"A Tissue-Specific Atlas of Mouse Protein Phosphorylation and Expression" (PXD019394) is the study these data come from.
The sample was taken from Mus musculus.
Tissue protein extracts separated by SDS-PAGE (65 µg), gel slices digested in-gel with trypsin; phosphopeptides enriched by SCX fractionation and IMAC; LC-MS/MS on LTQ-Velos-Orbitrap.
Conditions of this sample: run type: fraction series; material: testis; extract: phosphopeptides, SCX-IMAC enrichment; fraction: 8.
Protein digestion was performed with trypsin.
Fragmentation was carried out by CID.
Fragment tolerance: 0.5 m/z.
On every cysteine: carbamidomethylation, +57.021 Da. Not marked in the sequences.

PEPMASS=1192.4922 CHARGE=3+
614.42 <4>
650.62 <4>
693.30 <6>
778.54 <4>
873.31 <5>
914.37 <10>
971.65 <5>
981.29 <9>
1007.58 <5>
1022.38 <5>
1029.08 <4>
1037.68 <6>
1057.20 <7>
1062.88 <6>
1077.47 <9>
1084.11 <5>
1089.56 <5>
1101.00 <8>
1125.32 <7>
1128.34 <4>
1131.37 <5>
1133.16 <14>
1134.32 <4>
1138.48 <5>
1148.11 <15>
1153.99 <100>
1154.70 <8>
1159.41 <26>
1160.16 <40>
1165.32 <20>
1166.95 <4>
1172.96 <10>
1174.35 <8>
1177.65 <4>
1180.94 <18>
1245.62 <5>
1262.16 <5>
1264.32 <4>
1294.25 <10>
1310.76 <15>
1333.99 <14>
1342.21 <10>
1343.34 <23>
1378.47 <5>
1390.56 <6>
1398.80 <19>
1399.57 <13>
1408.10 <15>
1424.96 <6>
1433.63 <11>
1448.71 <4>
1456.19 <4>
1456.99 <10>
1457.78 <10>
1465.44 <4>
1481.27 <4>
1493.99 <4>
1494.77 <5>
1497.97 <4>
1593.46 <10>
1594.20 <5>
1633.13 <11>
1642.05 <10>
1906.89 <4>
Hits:
- EFITGDVEPTDAESAWHS[+79.9663]ENEEEDKLAGDM[+15.9949]K [high, 90%]
Matched intensity: 30%
Cleavages seen: 9 of 30
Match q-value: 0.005
From protein: Nucleosome assembly protein 1-like 4 (Nap1l4, Q78ZA7)
Position in protein: 108-138
Observed mass: 3574.455 Da
What each peak is: 778.54 = y7, 873.31 = b8-H2O, 914.37 = y15++, 981.29 = b26-H3PO4+++, 1007.58 = y16++, 1022.38 = y9, 1077.47 = y18-H2O++, 1089.56 = b10, 1160.16 = prec-H3PO4+++, 1177.65 = y20-H2O++, 1245.62 = y22-H3PO4++, 1294.25 = y23-H3PO4++ or y22++, 1333.99 = y23-H2O++ or b23-NH3++, 1342.21 = b23++, 1343.34 = y23++, 1390.56 = b24-H2O++, 1456.99 = y25++, 1633.13 = b29-NH3++ or b29-H2O++, 1642.05 = b29++